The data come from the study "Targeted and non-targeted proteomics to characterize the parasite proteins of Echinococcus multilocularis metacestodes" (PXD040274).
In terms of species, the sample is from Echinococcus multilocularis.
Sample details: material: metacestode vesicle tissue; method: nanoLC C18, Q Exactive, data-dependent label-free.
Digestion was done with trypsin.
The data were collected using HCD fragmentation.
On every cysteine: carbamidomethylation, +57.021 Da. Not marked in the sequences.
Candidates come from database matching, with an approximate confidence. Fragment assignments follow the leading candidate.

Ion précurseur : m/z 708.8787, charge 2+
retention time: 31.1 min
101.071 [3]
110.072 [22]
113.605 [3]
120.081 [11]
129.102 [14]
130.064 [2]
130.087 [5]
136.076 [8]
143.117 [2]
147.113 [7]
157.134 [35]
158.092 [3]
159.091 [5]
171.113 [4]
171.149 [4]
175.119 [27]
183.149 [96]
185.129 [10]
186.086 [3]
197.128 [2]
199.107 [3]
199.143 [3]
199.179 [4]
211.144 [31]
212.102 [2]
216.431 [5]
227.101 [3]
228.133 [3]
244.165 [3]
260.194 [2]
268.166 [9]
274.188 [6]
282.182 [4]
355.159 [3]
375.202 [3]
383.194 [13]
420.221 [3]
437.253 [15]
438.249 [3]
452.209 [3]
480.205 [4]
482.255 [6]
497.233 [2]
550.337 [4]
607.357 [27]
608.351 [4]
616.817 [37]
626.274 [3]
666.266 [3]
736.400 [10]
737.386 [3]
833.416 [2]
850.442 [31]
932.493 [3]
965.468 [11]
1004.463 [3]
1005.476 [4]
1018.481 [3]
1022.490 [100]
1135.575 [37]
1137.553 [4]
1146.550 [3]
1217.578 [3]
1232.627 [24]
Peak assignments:
  136.076 imm(Y)
  143.117 internal LG-CO
  157.134 a2
  158.092 y1-NH3
  171.113 internal LG
  175.119 y1
  183.149 internal IP-CO
  185.129 b2
  211.144 internal IP
  268.166 internal PLG
  274.188 y2
  282.182 b3
  383.194 internal PLGD
  420.221 y3-NH3
  437.253 y3
  497.233 internal PLGDN
  550.337 y4
  607.357 y5
  616.817 y11++
  626.274 internal PLGDNE
  736.400 y6
  833.416 y7-NH3
  850.442 y7
  965.468 y8
  1022.490 y9
  1135.575 y10
  1232.627 y11
Assignment: AIPLGDNEGIYVR (99%)
Mods: none; Calculated mass: 1415.7409 Da; Error: +1.4 ppm; Neutral mass: 1415.743 Da; Residues the ladder does not order: A1-I2